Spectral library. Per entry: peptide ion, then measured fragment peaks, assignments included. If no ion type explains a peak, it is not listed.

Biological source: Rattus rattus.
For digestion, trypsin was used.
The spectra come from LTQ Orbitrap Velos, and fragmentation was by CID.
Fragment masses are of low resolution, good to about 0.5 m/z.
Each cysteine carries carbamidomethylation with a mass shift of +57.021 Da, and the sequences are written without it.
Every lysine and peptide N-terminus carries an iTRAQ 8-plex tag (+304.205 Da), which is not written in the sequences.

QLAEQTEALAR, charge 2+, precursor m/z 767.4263
(430.37 24) "y4+"
(433.38 76) "b1+"
(546.40 36) "b2+"
(617.47 29) "b3+"
(788.61 25) "y7+"
(917.54 46) "y8+"
(988.60 88) "y9+"
(989.63 35) "y9+ 13C"
(1101.66 100) "y10+"
(1102.65 46) "y10+ 13C"
Certainty: confident